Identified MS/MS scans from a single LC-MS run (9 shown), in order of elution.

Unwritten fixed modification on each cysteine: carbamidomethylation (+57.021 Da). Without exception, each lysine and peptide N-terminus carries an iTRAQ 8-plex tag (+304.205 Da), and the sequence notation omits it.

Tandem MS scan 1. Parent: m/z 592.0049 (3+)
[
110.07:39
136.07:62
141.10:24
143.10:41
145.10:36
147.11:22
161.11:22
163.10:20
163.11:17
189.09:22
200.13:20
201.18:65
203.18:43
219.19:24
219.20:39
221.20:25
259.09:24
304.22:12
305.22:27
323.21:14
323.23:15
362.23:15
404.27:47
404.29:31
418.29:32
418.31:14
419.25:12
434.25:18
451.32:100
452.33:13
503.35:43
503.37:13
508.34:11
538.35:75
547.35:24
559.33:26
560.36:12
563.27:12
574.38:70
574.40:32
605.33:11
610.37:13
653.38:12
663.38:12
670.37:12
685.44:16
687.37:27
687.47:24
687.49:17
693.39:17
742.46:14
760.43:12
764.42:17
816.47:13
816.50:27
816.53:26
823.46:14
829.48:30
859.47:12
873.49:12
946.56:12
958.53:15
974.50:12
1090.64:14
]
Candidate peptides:
* VVAIEESGFSK - confident
Error: -11.5 ppm
Cleavages seen: 7 of 10
Stretches of unproven order: V1-V2, S7-F9
Peak labels: y(1) at 451.32, b(2) at 503.35, y(2) at 538.35, b(3) at 574.38, b(4) at 687.47, b(5) at 816.50, y(5) at 829.48

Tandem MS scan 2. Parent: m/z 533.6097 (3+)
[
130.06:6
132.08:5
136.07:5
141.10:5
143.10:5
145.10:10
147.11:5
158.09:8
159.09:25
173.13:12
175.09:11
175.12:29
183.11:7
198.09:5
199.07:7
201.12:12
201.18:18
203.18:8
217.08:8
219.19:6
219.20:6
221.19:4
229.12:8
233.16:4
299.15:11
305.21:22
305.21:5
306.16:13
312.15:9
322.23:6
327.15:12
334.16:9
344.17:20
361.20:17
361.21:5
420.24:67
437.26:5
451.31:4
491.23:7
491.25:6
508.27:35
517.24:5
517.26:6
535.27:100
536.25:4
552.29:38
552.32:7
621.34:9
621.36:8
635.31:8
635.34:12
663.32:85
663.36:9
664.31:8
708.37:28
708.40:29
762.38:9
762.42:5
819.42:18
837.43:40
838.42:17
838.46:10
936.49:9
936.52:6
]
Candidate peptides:
* DDQVESLFWR - confident
Error: +1.8 ppm
Cleavages seen: 9 of 9
Stretches of unproven order: none
Peak labels: y(1)-NH3 at 158.09, W immonium at 159.09, int. SL-CO at 173.13, y(1) at 175.12, int. SL-H2O at 183.11, int. ES-H2O at 199.07, int. SL at 201.12, int. ES at 217.08, tag ion at 305.21, y(2)-NH3 at 344.17, y(2) at 361.20, b(1) at 420.24, y(3) at 508.27, b(2)-H2O at 517.26, b(2) at 535.27, y(4) at 621.34, a(3) at 635.34, b(3) at 663.32, y(5) at 708.37, b(4) at 762.38, y(6)-H2O at 819.42, y(6) at 837.43, y(7) at 936.49

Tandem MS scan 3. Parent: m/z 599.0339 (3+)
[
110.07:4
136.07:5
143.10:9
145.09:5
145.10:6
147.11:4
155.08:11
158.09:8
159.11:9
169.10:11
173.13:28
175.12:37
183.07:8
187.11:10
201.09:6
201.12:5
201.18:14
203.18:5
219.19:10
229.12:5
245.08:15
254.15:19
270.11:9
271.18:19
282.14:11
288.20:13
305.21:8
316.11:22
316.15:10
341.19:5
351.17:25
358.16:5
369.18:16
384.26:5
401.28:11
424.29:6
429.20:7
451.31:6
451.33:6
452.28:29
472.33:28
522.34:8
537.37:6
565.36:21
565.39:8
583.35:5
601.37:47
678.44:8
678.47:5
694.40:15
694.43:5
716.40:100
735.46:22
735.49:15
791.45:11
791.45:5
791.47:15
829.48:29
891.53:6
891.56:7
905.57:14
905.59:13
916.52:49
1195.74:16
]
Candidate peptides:
* FLLGIGVPGDAK - fairly confident
Error: -3.7 ppm
Cleavages seen: 8 of 11
Stretches of unproven order: I5-G6, G9-A11
Peak labels: a(1) at 424.29, y(1) at 451.31, b(1) at 452.28, a(2) at 537.37, b(2) at 565.36, b(3) at 678.44, y(4) at 694.40, b(4) at 735.46, y(5) at 791.45, b(6) at 905.57

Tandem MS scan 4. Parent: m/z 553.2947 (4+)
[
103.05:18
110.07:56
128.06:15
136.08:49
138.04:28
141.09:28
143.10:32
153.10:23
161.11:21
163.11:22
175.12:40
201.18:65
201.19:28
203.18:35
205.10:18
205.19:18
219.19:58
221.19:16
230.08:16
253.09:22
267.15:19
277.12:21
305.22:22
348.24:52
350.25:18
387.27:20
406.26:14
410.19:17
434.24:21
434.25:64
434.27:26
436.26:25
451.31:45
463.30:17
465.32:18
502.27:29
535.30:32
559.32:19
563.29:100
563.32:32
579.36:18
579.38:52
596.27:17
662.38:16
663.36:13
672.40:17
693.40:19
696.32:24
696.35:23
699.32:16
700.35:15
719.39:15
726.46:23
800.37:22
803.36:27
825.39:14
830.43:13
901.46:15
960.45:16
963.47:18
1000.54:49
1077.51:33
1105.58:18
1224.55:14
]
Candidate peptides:
* EEVGEDNFFLFGAK - confident
Error: -0.9 ppm
Cleavages seen: 10 of 13
Stretches of unproven order: E5-D6, F9-L10, G12-A13
Peak labels: tag ion at 305.22, a(1) at 406.26, b(1) at 434.25, y(1) at 451.31, a(2) at 535.30, b(2) at 563.29, y(3) at 579.38, b(3) at 662.38, b(4) at 719.39, y(4) at 726.46, b(5)-H2O at 830.43, b(6) at 963.47, b(7) at 1077.51, b(8) at 1224.55

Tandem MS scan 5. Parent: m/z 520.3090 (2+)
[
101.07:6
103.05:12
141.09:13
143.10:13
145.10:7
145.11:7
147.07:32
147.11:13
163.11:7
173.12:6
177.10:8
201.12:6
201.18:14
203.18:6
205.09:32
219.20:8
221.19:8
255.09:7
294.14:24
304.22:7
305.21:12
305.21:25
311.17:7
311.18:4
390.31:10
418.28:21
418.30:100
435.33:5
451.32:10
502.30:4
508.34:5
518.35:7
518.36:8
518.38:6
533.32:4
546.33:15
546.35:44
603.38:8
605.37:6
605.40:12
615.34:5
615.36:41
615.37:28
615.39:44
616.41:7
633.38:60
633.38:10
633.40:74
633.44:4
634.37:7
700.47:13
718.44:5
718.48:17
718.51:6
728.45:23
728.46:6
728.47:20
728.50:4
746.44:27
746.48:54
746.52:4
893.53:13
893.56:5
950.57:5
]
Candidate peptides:
* LQSLFGA - confident
Error: +1.7 ppm
Cleavages seen: 6 of 6
Stretches of unproven order: none
Peak labels: y(2) at 147.07, y(3) at 294.14, a(1) at 390.31, b(1) at 418.30, a(2) at 518.36, b(2) at 546.35, a(3) at 605.40, b(3)-H2O at 615.39, b(3) at 633.38, b(4)-H2O at 728.46, b(4) at 746.48, b(5) at 893.53, b(6) at 950.57

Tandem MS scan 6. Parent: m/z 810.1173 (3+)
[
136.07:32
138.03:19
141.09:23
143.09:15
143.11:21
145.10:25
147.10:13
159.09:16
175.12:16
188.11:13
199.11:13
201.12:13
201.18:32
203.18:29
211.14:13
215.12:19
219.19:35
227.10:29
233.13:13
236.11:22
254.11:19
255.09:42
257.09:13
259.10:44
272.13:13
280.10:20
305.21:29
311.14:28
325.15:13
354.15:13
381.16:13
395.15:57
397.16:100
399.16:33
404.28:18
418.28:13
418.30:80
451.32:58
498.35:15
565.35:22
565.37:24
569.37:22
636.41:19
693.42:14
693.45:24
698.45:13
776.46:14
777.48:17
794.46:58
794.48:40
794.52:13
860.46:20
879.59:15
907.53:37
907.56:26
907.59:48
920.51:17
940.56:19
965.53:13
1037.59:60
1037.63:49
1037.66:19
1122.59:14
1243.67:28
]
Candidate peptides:
* LFATGIPSSAAAPEIEAPLLR - confident
Error: -15.6 ppm
Cleavages seen: 10 of 20
Stretches of unproven order: T4-G5, P7-A12, E14-E16, P18-L20
Peak labels: y(1) at 175.12, int. PSS at 272.13, b(1) at 418.30, y(4) at 498.35, b(2) at 565.37, y(5) at 569.37, b(3) at 636.41, b(5)-H2O at 776.46, b(5) at 794.48, b(6) at 907.56, y(8) at 940.56, y(9) at 1037.59

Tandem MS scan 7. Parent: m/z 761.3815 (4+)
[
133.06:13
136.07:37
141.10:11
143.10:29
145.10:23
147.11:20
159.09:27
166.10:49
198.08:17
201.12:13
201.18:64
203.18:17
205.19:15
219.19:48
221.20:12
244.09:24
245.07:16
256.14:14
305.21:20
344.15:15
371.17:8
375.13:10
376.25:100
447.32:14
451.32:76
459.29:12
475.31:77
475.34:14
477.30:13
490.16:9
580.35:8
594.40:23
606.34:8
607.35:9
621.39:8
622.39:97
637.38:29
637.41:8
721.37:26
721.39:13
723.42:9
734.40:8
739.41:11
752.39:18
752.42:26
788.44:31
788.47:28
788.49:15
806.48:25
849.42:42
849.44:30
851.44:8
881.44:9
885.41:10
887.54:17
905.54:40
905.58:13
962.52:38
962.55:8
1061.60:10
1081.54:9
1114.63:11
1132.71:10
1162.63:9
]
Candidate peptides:
* AVFPSVVGAIDQMDIDEAENGEK - fairly confident
Error: -16.7 ppm
Cleavages seen: 8 of 22
Stretches of unproven order: P4-S5, V7-N20
Peak labels: tag ion at 305.21, int. DQM at 375.13, b(1) at 376.25, a(2) at 447.32, y(1) at 451.32, b(2) at 475.31, y(2) at 580.35, a(3) at 594.40, b(3) at 622.39, y(3) at 637.38, y(4)-NH3 at 734.40, b(5)-H2O at 788.47, b(5) at 806.48, b(6)-H2O at 887.54, b(6) at 905.54
Probably mixed in: ATEDQLVTPWSFSVASGYTLLRDPQYNK, 5+, precursor 759.79. Ions: b(2) at 477.30, b(3) at 606.34, b(4) at 721.37, b(5) at 849.42, b(8) at 1162.63

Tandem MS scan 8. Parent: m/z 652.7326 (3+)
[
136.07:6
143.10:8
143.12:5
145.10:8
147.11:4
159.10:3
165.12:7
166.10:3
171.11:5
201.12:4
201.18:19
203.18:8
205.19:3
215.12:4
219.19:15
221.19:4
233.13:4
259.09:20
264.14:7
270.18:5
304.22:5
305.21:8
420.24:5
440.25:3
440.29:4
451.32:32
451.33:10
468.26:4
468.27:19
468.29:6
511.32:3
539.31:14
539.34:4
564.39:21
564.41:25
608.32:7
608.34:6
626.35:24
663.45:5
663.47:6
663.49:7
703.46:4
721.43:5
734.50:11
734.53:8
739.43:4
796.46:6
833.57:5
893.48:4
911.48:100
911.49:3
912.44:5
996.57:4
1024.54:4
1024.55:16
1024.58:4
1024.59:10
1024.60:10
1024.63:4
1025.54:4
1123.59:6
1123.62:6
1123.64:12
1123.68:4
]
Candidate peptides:
* YASIGDIVVAVIK - confident
Error: -8.0 ppm
Cleavages seen: 12 of 12
Stretches of unproven order: none
Peak labels: Y immonium at 136.07, int. IG-CO at 143.12, int. IG at 171.11, int. VVA at 270.18, tag ion at 305.21, a(1) at 440.29, y(1) at 451.32, b(1) at 468.27, a(2) at 511.32, b(2) at 539.31, y(2) at 564.41, b(3)-H2O at 608.34, b(3) at 626.35, y(3) at 663.47, b(4)-H2O at 721.43, y(4) at 734.50, b(4) at 739.43, b(5) at 796.46, y(5) at 833.57, b(6)-H2O at 893.48, b(6) at 911.48, a(7) at 996.57, b(7) at 1024.55, b(8) at 1123.64

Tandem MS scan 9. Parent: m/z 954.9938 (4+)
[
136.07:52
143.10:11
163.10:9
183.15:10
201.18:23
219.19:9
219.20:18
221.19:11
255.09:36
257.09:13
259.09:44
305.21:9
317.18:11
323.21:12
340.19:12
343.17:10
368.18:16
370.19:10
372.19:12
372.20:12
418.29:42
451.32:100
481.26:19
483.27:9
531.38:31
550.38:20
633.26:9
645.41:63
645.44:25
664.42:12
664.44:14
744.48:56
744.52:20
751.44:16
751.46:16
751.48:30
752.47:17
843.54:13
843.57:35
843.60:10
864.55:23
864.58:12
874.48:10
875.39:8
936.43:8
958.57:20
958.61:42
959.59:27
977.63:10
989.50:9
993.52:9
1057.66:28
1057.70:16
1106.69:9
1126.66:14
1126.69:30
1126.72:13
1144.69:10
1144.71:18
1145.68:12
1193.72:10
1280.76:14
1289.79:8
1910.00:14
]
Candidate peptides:
* ILNVVDVSYGGENGFNQAIELSSEILSNVK - confident
Error: -24.8 ppm
Cleavages seen: 16 of 29
Stretches of unproven order: Y9-S22
Peak labels: b(1) at 418.29, y(1) at 451.32, b(2) at 531.38, y(2) at 550.38, b(3) at 645.41, y(3) at 664.44, b(4) at 744.48, y(4) at 751.46, b(5) at 843.57, y(5) at 864.55, b(6) at 958.57, y(6) at 977.63, b(7) at 1057.66, y(7) at 1106.69, b(8)-H2O at 1126.69, b(8) at 1144.69, y(8) at 1193.72

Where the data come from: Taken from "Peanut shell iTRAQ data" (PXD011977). The sample was taken from Arachis hypogaea. Sample details: run type: fraction series; material: shell; extract: high-pH reversed-phase peptide fraction; itraq channels: mixed treatment conditions. Proteolysis: trypsin. Measurements were performed with TripleTOF 5600 as the instrument.